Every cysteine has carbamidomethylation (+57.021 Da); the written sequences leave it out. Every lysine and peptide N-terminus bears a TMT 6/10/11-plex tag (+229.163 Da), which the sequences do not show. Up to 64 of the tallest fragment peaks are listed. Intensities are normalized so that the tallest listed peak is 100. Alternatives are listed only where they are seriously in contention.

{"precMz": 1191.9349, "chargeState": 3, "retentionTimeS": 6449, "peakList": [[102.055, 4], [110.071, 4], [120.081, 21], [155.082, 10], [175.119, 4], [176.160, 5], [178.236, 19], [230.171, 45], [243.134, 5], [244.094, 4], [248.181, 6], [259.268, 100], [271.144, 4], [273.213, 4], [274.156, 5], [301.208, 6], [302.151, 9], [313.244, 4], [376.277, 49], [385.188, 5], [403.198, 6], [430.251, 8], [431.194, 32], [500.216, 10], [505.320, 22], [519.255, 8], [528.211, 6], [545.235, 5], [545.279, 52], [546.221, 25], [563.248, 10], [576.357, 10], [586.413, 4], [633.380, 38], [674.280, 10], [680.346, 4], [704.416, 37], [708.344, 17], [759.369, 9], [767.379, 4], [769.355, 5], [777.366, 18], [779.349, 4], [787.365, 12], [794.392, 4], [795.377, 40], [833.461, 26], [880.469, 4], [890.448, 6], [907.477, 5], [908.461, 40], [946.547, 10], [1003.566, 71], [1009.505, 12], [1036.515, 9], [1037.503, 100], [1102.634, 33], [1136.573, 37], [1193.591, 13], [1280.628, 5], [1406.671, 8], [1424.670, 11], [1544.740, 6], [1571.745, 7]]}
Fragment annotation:
y1 +K	376.28
y2 +E	505.32
y3 +A	576.36
y4 +G	633.38
y5 +A	704.42
y6 +E	833.46
y7 +L	946.55
y8 +G	1003.57
y9 +V	1102.63
b1 +A	301.21
b2 +E	430.25
b3 +N[Deamidated]	545.28
b4 +Y	708.34
b5 +S	795.38
b6 +L	908.46
b7 +E	1037.50
b8 +V	1136.57
b9 +G	1193.59
b10 +S	1280.63
b12 +GS	1424.67
b13 +F	1571.75
b5-18	777.37
b6-18	890.45
b12-18	1406.67
a1	273.21
a4	680.35
a5	767.38
a6	880.47
a7	1009.51
int. PG	155.08
int. LE	243.13
int. DQ	244.09
int. PGF	302.15
int. PGFE	431.19
int. PGFED	546.22
int. PGFEDQ	674.28
imm. E	102.06
imm. F	120.08
cleaved tag	230.17
Leading candidate: AEN[Deamidated]YSLEVGSGSFIPGFEDQLVGLEAGAEK at M+1
How sure: 55%
Close rivals: AEN[Deamidated]YSLEVGSGSFIPGFEDQ[Deamidated]LVGLEAGAEK (35%)
Source protein: Trigger factor (tig, P80698) | Observed mass: 3572.783 Da (M+1 peak)

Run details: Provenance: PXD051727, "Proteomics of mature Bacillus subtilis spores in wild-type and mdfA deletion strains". The analysed material came from Bacillus subtilis PY79. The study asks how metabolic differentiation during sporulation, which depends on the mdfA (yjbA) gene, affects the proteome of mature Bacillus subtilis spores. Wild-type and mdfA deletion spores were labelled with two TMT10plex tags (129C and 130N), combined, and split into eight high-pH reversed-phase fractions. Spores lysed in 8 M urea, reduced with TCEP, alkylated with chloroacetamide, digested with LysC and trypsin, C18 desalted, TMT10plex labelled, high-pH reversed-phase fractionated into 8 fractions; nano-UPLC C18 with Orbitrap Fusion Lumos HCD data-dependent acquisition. Experimental condition: strain: PY79; material: mature spores; extract: high pH reversed-phase peptide fraction; fraction: 3. Peptides were produced with trypsin as the protease.